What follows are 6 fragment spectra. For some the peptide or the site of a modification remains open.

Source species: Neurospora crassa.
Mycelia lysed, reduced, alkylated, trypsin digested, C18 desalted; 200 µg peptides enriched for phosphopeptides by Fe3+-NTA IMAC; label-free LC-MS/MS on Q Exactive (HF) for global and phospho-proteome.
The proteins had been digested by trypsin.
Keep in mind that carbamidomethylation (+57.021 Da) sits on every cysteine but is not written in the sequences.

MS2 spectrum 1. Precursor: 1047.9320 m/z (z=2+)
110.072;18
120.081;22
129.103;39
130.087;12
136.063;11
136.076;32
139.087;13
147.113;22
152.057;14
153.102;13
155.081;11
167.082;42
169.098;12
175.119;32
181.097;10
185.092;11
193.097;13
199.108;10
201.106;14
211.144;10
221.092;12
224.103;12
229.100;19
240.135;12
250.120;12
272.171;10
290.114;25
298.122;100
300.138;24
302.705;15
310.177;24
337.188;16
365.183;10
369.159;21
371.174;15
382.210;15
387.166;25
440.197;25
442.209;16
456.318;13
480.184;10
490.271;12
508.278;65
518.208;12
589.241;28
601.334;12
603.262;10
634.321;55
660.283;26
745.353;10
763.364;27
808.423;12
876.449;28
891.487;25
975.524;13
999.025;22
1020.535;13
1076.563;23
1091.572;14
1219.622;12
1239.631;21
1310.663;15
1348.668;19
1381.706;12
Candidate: GYS[Phospho]PMAAYTVIEGS[Phospho]PTYK
Confidence in the match: 0.99
PTMs: phosphorylation on S3 and phosphorylation on S14
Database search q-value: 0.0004
Precursor neutral mass: 2093.849 Da
Order taken from the database: G1-Y2, S3-S14, P15-T16
What each peak is:
129.103  y1-H2O
130.087  y1-NH3
136.076  imm. Y
147.113  y1
193.097  a2
221.092  b2
290.114  b3-H3PO4
300.138  int. PMA
310.177  y2
371.174  int. PMAA
387.166  b4-H3PO4
490.271  y4-H2O
508.278  y4
518.208  b5-H3PO4
589.241  b6-H3PO4
634.321  y6-H3PO4
660.283  b7-H3PO4
763.364  y7-H3PO4
876.449  y8-H3PO4
975.524  y9-H3PO4
1076.563  y10-H3PO4
1239.631  y11-H3PO4
1310.663  y12-H3PO4
1381.706  y13-H3PO4

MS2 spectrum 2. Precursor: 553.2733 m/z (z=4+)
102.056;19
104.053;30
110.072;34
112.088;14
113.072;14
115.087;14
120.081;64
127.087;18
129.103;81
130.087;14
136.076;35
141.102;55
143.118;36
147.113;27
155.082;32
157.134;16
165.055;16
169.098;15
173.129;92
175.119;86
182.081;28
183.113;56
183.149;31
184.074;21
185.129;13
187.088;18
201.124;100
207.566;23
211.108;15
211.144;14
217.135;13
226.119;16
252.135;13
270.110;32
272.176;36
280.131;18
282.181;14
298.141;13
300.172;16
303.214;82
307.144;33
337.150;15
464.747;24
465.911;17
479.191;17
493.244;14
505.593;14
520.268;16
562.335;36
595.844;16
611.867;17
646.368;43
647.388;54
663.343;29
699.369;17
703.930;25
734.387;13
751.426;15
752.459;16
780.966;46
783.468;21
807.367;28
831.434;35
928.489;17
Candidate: EVSGIS[Phospho]LDKTATPPATSGDKR
Confidence in the match: 0.40
Not ruled out: EVS[Phospho]GISLDKTATPPATSGDKR (0.25); EVSGISLDKTAT[Phospho]PPATSGDKR (0.15); EVSGISLDKT[Phospho]ATPPATSGDKR (0.10)
Precursor neutral mass: 2209.064 Da
What each peak is under the best match:
102.056  a1
112.088  imm. R-NH3
175.119  y1
201.124  a2
211.108  b2-H2O
298.141  b3-H2O
303.214  y2
464.747  y9++
663.343  y6
734.387  y7
831.434  y8
928.489  y9

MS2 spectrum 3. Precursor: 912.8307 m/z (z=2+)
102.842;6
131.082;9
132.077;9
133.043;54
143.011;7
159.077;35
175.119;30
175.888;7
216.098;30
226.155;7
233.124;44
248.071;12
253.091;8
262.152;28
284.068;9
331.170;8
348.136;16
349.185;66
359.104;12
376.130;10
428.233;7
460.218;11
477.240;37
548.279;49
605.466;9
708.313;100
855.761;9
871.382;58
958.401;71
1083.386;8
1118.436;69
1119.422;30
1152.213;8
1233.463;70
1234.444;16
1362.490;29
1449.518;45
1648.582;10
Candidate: TGGCSEDCSYCAQSSR
Confidence in the match: 0.99
PTMs: only the fixed ones
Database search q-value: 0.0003
Precursor neutral mass: 1823.647 Da
Order taken from the database: T1-G2
What each peak is:
131.082  a2
133.043  imm. C(cam)
159.077  b2
175.119  y1
216.098  b3
248.071  int. CS
262.152  y2
331.170  y3-H2O
348.136  a4
349.185  y3
376.130  b4
460.218  y4-NH3
477.240  y4
548.279  y5
708.313  y6
871.382  y7
958.401  y8
1118.436  y9
1233.463  y10
1362.490  y11
1449.518  y12
1648.582  y14-H2O

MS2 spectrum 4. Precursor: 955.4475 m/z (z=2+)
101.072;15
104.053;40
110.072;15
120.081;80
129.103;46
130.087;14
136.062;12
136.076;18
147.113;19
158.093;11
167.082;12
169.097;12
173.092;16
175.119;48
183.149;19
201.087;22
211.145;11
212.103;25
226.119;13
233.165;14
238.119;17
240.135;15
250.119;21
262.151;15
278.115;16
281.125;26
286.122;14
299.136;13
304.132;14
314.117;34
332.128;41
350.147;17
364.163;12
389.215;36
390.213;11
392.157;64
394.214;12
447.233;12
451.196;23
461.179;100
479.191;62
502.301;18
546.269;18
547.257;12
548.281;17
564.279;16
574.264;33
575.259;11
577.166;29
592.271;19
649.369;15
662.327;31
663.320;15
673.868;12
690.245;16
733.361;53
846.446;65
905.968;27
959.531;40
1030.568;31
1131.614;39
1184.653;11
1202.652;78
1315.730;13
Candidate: [Acetyl]-SS[Phospho]PNSIATAILANTGQSR
Confidence in the match: 0.65
Not ruled out: [Acetyl]-S[Phospho]SPNSIATAILANTGQSR (0.20); [Acetyl]-SSPNS[Phospho]IATAILANTGQSR (0.05)
Precursor neutral mass: 1908.880 Da
What each peak is under the best match:
101.072  imm. Q
158.093  y1-NH3
175.119  y1
262.151  y2
281.125  int. PNS-H2O
299.136  int. PNS
390.213  y3
447.233  y4
548.281  y5
577.166  b5-H2O
649.369  y13-H2O++
662.327  y6
733.361  y7
846.446  y8
959.531  y9
1030.568  y10
1131.614  y11
1184.653  y12-H2O
1202.652  y12
1315.730  y13

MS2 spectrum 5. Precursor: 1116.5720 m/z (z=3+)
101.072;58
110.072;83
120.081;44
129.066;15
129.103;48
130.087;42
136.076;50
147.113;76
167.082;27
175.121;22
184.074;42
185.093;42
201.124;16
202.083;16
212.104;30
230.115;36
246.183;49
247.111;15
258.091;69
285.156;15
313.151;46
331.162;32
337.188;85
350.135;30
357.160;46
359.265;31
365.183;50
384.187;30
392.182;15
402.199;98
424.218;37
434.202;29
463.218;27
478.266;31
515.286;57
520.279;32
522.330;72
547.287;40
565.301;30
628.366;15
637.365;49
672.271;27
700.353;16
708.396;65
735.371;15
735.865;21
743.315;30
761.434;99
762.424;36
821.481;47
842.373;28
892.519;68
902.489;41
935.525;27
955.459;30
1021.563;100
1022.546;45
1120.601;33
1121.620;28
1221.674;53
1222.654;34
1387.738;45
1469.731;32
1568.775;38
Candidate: TTQAILVAHYGENAVAGNSTQTVEALADYLVK
Confidence in the match: 0.98
PTMs: none
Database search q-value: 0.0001
Precursor neutral mass: 3346.694 Da
Order taken from the database: T1-Q3, V7-H9, Y10-A14, V15-Q21, T22-V23
What each peak is:
101.072  imm. Q
110.072  imm. H
129.066  int. AG
129.103  y1-H2O
130.087  y1-NH3
136.076  imm. Y
147.113  y1
184.074  int. NS-H2O
185.093  b2-H2O
201.124  int. TV
202.083  int. NS
212.104  int. TQ-H2O
230.115  int. TQ
246.183  y2
285.156  int. NAV
313.151  b3-H2O
331.162  b3
350.135  int. YGE
359.265  y3
384.187  b4-H2O
392.182  int. DYL
402.199  b4
463.218  int. LADY
515.286  b5
522.330  y4
628.366  b6
637.365  y5
708.396  y6
735.371  b14++
821.481  y7
892.519  y8
935.525  b9
1021.563  y9
1221.674  y11
1469.731  b14

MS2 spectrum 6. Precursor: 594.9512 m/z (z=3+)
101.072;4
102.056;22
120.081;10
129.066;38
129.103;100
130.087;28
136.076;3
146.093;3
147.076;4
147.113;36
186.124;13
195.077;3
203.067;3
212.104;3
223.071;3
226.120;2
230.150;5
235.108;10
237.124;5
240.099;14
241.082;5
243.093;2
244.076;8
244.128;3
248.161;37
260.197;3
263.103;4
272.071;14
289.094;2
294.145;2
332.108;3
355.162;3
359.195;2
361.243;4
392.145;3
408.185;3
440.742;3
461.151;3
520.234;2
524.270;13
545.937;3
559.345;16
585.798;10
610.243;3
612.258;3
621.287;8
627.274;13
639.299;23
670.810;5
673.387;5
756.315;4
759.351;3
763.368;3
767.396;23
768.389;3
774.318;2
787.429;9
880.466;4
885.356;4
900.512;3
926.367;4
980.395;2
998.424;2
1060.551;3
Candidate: EQGKSDEEIKDFETK
Confidence in the match: 0.99
PTMs: none
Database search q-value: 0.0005
Precursor neutral mass: 1781.832 Da
Order taken from the database: E1-Q2, G3-K4, S5-E7, F12-E13
What each peak is:
101.072  imm. Q
102.056  a1
120.081  imm. F
129.103  y1-H2O
130.087  y1-NH3
147.113  y1
186.124  int. GK
203.067  int. SD
230.150  y2-H2O
235.108  int. DF-CO
240.099  b2-H2O
241.082  b2-NH3
244.128  int. KD
248.161  y2
263.103  int. DF
332.108  int. SDE
359.195  y3-H2O
392.145  int. DFE
440.742  y7++
461.151  int. SDEE
524.270  y4
621.287  y5-H2O
627.274  b6-H2O
639.299  y5
670.810  y11++
756.315  b7-H2O
759.351  b13-H2O++
763.368  y13++
767.396  y6
774.318  b7
880.466  y7
885.356  b8-H2O
998.424  b9-H2O